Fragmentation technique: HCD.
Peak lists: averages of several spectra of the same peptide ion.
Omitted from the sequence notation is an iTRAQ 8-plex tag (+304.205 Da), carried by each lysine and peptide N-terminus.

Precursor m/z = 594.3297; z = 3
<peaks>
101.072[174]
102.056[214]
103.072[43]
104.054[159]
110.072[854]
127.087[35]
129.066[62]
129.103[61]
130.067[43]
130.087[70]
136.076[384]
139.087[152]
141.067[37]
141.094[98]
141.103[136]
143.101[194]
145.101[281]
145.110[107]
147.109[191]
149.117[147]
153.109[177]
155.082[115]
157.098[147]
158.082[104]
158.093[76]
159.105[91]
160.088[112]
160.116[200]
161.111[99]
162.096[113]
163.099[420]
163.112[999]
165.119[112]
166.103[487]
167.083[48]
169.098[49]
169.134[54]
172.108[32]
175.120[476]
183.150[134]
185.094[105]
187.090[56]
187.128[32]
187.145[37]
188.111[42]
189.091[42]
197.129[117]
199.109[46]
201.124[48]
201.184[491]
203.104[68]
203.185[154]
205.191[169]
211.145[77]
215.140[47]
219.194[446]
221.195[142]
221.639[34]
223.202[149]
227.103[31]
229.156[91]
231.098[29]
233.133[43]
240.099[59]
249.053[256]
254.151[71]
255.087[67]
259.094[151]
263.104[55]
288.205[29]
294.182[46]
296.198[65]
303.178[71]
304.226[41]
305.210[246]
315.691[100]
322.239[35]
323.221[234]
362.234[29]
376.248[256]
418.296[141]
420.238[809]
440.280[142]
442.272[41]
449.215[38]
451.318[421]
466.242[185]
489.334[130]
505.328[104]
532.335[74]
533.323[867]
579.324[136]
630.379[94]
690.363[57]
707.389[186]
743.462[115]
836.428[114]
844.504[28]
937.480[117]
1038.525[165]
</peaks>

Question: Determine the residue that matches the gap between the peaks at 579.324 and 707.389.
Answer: The difference is 128.065, which corresponds to glutamine (Q), residue mass 128.059.

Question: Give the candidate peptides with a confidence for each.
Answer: DLPITTEQLYQR, firm

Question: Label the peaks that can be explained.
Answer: 533.323 [b2] | 420.238 [b1] | 175.120 [y1] | 136.076 [imm Y] | 305.210 [whole tag] | 102.056 [imm E] | 707.389 [y5] | 466.242 [y3] | 101.072 [imm Q] | 1038.525 [y8] | 579.324 [y4] | 937.480 [y7] | 743.462 [b4] | 836.428 [y6] | 505.328 [a2] | 630.379 [b3] | 158.093 [y1-NH3] | 303.178 [y2] | 690.363 [y5-NH3] | 449.215 [y3-NH3] | 844.504 [b5]

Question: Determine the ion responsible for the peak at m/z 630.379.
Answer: At m/z 630.379: b3, corresponding to the first 3 residues (DLP), charge 1+.

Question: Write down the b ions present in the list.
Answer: b1, b2, b3, b4 and b5.